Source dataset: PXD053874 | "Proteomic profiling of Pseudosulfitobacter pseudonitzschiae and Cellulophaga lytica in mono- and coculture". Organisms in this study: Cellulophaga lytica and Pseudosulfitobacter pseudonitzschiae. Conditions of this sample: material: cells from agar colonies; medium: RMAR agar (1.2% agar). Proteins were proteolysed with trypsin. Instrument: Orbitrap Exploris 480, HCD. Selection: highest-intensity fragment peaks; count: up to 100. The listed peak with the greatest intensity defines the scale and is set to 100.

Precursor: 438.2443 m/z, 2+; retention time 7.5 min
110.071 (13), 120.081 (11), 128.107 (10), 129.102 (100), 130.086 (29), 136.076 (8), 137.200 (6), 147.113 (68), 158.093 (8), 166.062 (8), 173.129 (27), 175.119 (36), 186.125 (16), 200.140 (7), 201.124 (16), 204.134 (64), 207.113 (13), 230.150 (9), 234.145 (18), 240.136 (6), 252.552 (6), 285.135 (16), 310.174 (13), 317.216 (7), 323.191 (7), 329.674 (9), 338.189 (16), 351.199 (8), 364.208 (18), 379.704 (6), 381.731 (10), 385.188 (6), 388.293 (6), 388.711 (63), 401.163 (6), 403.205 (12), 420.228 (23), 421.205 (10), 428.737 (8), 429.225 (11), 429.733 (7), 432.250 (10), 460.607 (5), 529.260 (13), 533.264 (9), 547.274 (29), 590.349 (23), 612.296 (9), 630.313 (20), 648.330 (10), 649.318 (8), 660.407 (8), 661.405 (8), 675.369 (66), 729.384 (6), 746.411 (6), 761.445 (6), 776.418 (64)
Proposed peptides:
1) VTKDDAVK: 0.90
Formula: C37H66N10O14
Monoisotopic mass: 874.4760 Da
Precursor error: -2.2 ppm
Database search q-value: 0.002
Protein match: Dihydrolipoyllysine-residue succinyltransferase component of 2-oxoglutarate dehydrogenase complex (Celly_1821, F0RC10)
Observed mass: 874.474 Da
Interpreted peaks: 147.113: y1+ | 432.250: y4+ | 547.274: y5+ | 675.369: y6+ | 338.189: y6++ | 776.418: y7+ | 388.711: y7++ | 201.124: b2+ | 630.313: b6+ | 729.384: b7+ | 129.102: y1-H2O+ | 130.086: y1-NH3+ | 529.260: y5-H2O+ | 329.674: y6-NH3++ | 379.704: y7-H2O++ | 612.296: b6-H2O+ | 173.129: a2+ | 429.733: p-NH3++ | 230.150: internal TK